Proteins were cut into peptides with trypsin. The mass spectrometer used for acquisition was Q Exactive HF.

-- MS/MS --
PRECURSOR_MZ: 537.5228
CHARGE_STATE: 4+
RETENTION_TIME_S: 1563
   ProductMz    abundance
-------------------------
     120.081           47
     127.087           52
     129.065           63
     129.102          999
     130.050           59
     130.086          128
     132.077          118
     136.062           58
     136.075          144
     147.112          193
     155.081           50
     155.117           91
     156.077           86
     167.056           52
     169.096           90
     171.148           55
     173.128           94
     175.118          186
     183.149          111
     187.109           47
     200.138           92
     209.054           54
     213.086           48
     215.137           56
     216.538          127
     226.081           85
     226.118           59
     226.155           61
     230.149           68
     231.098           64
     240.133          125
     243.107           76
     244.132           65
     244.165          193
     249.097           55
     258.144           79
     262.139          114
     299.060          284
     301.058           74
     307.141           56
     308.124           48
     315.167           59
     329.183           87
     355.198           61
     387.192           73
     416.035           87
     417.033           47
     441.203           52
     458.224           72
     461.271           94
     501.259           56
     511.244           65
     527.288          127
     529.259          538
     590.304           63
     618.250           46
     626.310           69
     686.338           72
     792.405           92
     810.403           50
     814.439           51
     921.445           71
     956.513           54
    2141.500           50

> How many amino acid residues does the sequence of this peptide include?
19 residues.

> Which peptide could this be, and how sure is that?
KEEAAPIEETKETTEAKDK
Est. probability: 0.99

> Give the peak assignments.
129.102 is y1-H2O, 529.259 is b5, 147.112 is y1, 130.086 is y1-NH3, 240.133 is b2-H2O, 262.139 is y2, 461.271 is y4, 792.405 is y7, 329.183 is int EAK, 258.144 is b2, 387.192 is b3, 458.224 is b4, 921.445 is y8, 626.310 is b6, 230.149 is a2, 511.244 is b5-H2O, 244.132 is y2-H2O, 590.304 is y5, 315.167 is int AKD, 441.203 is b4-NH3, 187.109 is y3-NH3^2

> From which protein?
PH domain-containing protein (ALT_5690, A0AAN4PKD5, Aspergillus lentulus), residues 245 to 263.

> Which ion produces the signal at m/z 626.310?
The ion observed at m/z 626.310 is b6. It represents the first 6 residues (KEEAAP), charge 1+.